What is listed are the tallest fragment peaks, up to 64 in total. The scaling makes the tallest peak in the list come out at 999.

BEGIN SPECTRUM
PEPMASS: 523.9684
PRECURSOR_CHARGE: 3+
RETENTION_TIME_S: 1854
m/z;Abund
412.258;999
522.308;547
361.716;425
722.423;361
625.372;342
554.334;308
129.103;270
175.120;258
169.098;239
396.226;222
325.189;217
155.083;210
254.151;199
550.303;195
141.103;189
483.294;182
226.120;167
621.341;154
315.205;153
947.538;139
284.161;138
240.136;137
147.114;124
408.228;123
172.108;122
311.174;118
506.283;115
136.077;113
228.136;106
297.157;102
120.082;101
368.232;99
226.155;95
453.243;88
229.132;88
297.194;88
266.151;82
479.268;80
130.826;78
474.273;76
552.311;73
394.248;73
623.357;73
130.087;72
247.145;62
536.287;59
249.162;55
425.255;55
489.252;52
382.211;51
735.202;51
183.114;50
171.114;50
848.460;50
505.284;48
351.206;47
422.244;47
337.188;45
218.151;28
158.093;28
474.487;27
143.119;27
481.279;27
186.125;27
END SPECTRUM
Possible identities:
1) AGVPGVAAPGAPAAAPPAK | confident, 99%
Molecular formula: C71H116N20O20 | Monoisotopic mass: 1568.8675 Da | Backbone bonds with an ion: 13 of 18 | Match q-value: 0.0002 | Protein match: Serine/threonine-protein kinase PLK1 (PLK1, P53350) | Position in protein: 20-38 | Taxon: Homo sapiens | Measured neutral mass: 1568.883 Da | Order not shown by the fragments: A1-V3, P9-A11
Fragment assignments:
412.26 y4
361.72 y8 2+
722.42 y8
625.37 y7
554.33 y6
129.10 y1-H2O
169.10 internal AP
396.23 internal PGVAA
325.19 b4
155.08 internal PG
254.15 internal GVP
141.10 internal AP-CO
483.29 y5
226.12 internal APG
315.21 y3
947.54 y11
240.14 internal AAP
147.11 y1
408.23 internal PAAAP
311.17 internal GVPG
228.14 b3
297.16 internal AAPG
297.19 y3-H2O
266.15 internal APP
474.27 y11 2+
394.25 y4-H2O
623.36 b8
130.09 y1-NH3
382.21 b5
171.11 internal VA
505.28 internal PAAAPP
337.19 internal AAPP
218.15 y2
143.12 internal VA-CO
481.28 b6

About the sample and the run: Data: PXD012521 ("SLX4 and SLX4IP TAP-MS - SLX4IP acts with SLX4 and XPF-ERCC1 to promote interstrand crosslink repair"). The sample was sourced from Homo sapiens. Conditions of this sample: strain: HEK293T; material: cells; treatment: untreated; extract: tandem affinity purification (streptavidin and S-protein beads). Proteins were subjected to digestion with trypsin. Recorded with HCD fragmentation (instrument: Q Exactive).